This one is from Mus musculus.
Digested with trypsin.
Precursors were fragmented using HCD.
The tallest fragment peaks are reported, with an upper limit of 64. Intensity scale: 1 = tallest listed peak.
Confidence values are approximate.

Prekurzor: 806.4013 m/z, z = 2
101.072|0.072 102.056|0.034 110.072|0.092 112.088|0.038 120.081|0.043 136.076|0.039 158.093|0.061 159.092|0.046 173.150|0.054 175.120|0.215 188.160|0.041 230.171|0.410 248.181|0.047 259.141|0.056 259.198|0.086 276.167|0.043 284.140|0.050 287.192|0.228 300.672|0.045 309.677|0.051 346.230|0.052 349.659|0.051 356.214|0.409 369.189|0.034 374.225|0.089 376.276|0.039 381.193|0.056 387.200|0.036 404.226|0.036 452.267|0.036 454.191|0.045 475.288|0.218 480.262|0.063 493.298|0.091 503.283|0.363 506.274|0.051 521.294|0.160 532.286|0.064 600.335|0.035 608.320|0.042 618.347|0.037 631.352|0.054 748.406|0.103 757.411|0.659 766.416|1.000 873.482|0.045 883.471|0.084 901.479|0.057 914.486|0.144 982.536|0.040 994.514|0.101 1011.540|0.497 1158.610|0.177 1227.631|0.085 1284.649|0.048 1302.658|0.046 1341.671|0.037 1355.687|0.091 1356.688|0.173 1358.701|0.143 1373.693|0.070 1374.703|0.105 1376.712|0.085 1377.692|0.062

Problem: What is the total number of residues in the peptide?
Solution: It contains 11 residues.

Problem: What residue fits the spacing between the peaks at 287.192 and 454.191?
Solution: Gap 166.999: serine (S) with phosphorylation, residue mass 166.998.

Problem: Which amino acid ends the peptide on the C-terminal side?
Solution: R (arginine).

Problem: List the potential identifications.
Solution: [+229.1629]-GS[+79.9663]FPPWVQQTR
Certainty: secure
Competing matches: nothing close

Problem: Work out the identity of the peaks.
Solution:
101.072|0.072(imm(Q)) 102.056|0.034(n/a) 110.072|0.092(n/a) 112.088|0.038(imm(R-NH3)) 120.081|0.043(imm(F)) 136.076|0.039(n/a) 158.093|0.061(y1-NH3) 159.092|0.046(imm(W)) 173.150|0.054(n/a) 175.120|0.215(y1) 188.160|0.041(n/a) 230.171|0.410(intact tag) 248.181|0.047(n/a) 259.141|0.056(y2-NH3) 259.198|0.086(a1) 276.167|0.043(y2) 284.140|0.050(internal-PW) 287.192|0.228(b1) 300.672|0.045(n/a) 309.677|0.051(n/a) 346.230|0.052(n/a) 349.659|0.051(n/a) 356.214|0.409(b2-H3PO4) 369.189|0.034(n/a) 374.225|0.089(n/a) 376.276|0.039(n/a) 381.193|0.056(internal-PPW) 387.200|0.036(y3-NH3) 404.226|0.036(y3) 452.267|0.036(n/a) 454.191|0.045(b2) 475.288|0.218(n/a) 480.262|0.063(internal-PPWV) 493.298|0.091(n/a) 503.283|0.363(b3-H3PO4) 506.274|0.051(y8^2) 521.294|0.160(n/a) 532.286|0.064(y4) 600.335|0.035(b4-H3PO4) 608.320|0.042(internal-PPWVQ) 618.347|0.037(n/a) 631.352|0.054(y5) 748.406|0.103(n/a) 757.411|0.659(parent-H3PO4^2) 766.416|1.000(n/a) 873.482|0.045(n/a) 883.471|0.084(b6-H3PO4) 901.479|0.057(n/a) 914.486|0.144(y7) 982.536|0.040(b7-H3PO4) 994.514|0.101(y8-NH3) 1011.540|0.497(y8) 1158.610|0.177(y9) 1227.631|0.085(y10-H3PO4) 1284.649|0.048(n/a) 1302.658|0.046(n/a) 1341.671|0.037(n/a) 1355.687|0.091(n/a) 1356.688|0.173(n/a) 1358.701|0.143(n/a) 1373.693|0.070(n/a) 1374.703|0.105(n/a) 1376.712|0.085(n/a) 1377.692|0.062(n/a)